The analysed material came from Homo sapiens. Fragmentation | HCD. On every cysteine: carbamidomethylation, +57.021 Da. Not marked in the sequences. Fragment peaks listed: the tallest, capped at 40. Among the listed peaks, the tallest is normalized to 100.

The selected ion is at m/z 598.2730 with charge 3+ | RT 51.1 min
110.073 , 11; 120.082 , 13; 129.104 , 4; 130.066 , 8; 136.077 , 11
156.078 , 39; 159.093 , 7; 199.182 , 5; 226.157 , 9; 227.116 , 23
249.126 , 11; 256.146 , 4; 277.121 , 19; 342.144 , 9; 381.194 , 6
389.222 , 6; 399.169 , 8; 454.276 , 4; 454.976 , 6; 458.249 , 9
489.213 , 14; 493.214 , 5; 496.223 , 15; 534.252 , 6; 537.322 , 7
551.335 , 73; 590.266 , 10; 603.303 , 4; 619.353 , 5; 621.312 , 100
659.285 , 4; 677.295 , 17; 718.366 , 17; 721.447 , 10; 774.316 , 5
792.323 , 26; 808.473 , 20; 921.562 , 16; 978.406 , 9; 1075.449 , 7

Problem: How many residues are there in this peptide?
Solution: Number of residues: 15.

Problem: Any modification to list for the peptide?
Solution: No, none to report.

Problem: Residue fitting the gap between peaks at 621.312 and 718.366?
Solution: They sit 97.054 apart, and that matches proline (P) (residue mass 97.053).

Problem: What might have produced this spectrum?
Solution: KPTMYPPWDSTFDAH
Estimated confidence: confident

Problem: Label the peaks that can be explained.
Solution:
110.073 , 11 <H immonium>; 120.082 , 13 <F immonium>; 129.104 , 4 <?>; 130.066 , 8 <?>; 136.077 , 11 <Y immonium>
156.078 , 39 <y1+>; 159.093 , 7 <W immonium>; 199.182 , 5 <?>; 226.157 , 9 <b2+>; 227.116 , 23 <y2+>
249.126 , 11 <internal TF>; 256.146 , 4 <?>; 277.121 , 19 <?>; 342.144 , 9 <y3+>; 381.194 , 6 <internal PPW>
389.222 , 6 <?>; 399.169 , 8 <internal PWD>; 454.276 , 4 <?>; 454.976 , 6 <?>; 458.249 , 9 <b4+>
489.213 , 14 <y4+>; 493.214 , 5 <internal PTMY>; 496.223 , 15 <internal PPWD>; 534.252 , 6 <?>; 537.322 , 7 <?>
551.335 , 73 <?>; 590.266 , 10 <y5+>; 603.303 , 4 <b5-H2O+>; 619.353 , 5 <?>; 621.312 , 100 <b5+>
659.285 , 4 <y6-H2O+>; 677.295 , 17 <y6+>; 718.366 , 17 <b6+>; 721.447 , 10 <?>; 774.316 , 5 <y7-H2O+>
792.323 , 26 <y7+>; 808.473 , 20 <?>; 921.562 , 16 <?>; 978.406 , 9 <y8+>; 1075.449 , 7 <y9+>

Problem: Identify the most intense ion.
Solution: Ion b5+ is the peak at m/z 621.312: the first 5 residues (KPTMY), charge 1+.